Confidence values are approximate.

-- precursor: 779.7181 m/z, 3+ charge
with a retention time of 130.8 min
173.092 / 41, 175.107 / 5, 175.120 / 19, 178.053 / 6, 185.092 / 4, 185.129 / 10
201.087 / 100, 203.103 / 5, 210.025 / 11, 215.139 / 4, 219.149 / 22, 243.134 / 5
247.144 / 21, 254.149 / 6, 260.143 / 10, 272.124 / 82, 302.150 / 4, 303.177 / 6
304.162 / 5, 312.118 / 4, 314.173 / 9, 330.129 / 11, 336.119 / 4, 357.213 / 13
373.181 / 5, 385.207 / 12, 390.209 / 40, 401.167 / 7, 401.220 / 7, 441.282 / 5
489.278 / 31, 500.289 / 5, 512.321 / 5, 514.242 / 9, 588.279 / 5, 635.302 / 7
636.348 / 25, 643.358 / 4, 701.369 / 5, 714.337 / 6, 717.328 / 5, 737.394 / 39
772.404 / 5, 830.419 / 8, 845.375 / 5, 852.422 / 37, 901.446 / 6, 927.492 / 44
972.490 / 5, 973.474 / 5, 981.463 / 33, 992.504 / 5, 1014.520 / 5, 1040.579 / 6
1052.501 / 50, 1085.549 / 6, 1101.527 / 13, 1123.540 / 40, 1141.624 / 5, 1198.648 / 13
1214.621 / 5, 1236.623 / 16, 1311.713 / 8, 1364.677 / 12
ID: AEAIEAEMKQLAAEDTFVSQR (99%)
Mods: none
Chemical formula: C99H161N27O36S
Error: +0.3 ppm
Matched intensity: 72%
Bonds covered: 17 of 20
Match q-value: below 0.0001
From protein: Uncharacterized protein (LtaPh_0503500, A0A640K7X8)
Taxon: Leishmania tarentolae
Peak identities:
173.092 / 41 a2, 175.107 / 5 ?, 175.120 / 19 y1, 178.053 / 6 ?, 185.092 / 4 ?, 185.129 / 10 int AI
201.087 / 100 b2, 203.103 / 5 ?, 210.025 / 11 ?, 215.139 / 4 int IE-28, 219.149 / 22 ?, 243.134 / 5 int IE
247.144 / 21 ?, 254.149 / 6 ?, 260.143 / 10 int MK, 272.124 / 82 b3, 302.150 / 4 ?, 303.177 / 6 y2
304.162 / 5 ?, 312.118 / 4 int EAE-18, 314.173 / 9 int EAI, 330.129 / 11 int EAE, 336.119 / 4 ?, 357.213 / 13 a4
373.181 / 5 y3-17, 385.207 / 12 b4, 390.209 / 40 y3, 401.167 / 7 ?, 401.220 / 7 ?, 441.282 / 5 int KQLA
489.278 / 31 y4, 500.289 / 5 ?, 512.321 / 5 ?, 514.242 / 9 ?, 588.279 / 5 ?, 635.302 / 7 ?
636.348 / 25 y5, 643.358 / 4 ?, 701.369 / 5 ?, 714.337 / 6 b7, 717.328 / 5 ?, 737.394 / 39 y6
772.404 / 5 ?, 830.419 / 8 ?, 845.375 / 5 b8, 852.422 / 37 y7, 901.446 / 6 ?, 927.492 / 44 ?
972.490 / 5 ?, 973.474 / 5 b9, 981.463 / 33 y8, 992.504 / 5 ?, 1014.520 / 5 ?, 1040.579 / 6 ?
1052.501 / 50 y9, 1085.549 / 6 ?, 1101.527 / 13 b10, 1123.540 / 40 y10, 1141.624 / 5 ?, 1198.648 / 13 ?
1214.621 / 5 b11, 1236.623 / 16 y11, 1311.713 / 8 ?, 1364.677 / 12 y12
Probably mixed in: VFLGTLPNLAVEER, 2+, precursor 779.43. Ions: 247.14 (b2); 304.16 (y2); 927.49 (y8); 1040.58 (y9); 1141.62 (y10); 1198.65 (y11)

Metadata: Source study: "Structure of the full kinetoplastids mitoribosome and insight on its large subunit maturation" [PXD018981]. Species in the dataset: Leishmania tarentolae and Trypanosoma cruzi cruzi. The sample was digested using trypsin. Measurements were performed with Q Exactive as the instrument.